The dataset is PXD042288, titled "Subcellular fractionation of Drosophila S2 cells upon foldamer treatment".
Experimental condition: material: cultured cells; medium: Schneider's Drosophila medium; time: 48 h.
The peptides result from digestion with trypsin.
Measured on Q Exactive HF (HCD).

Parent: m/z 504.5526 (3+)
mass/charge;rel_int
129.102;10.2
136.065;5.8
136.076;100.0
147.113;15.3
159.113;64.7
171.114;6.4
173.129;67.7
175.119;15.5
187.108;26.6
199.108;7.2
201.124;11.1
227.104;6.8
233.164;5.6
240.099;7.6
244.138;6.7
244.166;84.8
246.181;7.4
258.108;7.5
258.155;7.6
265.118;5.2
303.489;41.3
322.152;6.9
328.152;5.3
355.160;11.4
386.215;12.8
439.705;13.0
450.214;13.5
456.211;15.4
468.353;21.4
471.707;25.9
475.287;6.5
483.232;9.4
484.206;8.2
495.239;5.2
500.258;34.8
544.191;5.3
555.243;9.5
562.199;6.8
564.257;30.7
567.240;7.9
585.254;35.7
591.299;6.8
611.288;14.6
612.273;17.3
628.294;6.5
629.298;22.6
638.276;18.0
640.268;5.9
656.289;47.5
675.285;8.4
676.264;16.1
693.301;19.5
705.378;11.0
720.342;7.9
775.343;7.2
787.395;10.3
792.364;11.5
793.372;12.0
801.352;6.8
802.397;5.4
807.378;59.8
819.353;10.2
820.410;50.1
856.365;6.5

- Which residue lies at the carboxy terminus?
  R (arginine).

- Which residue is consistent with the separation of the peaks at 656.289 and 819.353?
  Gap of 163.064 observed, consistent with residue mass 163.063 for tyrosine (Y).

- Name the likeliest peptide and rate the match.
  TPEQEAYENQM[Oxidation]R
How sure: almost certain, 99%

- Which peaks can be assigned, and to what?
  {"Imm-Y": 136.076, "a2": 171.114, "y1": 175.119, "b2": 199.108, "y2-64": 258.155, "y2": 322.152, "b3": 328.152, "internal PEQ": 355.160, "y3-64": 386.215, "y3": 450.214, "b4": 456.211, "internal PEQE": 484.206, "y4-64": 500.258, "internal PEQEA": 555.243, "y4": 564.257, "b5-18": 567.240, "b5": 585.254, "a6": 628.294, "y5-64": 629.298, "b6-18": 638.276, "b6": 656.289, "y5-18": 675.285, "y5": 693.301, "y6-64": 792.364, "b7-18": 801.352, "b7": 819.353, "y6": 856.365}

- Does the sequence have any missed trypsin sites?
  Zero.

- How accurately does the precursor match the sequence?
  The calculated value is m/z 504.5526, and the resulting error is +0.1 ppm.

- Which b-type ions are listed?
  b2, b3, b4, b5, b6 and b7.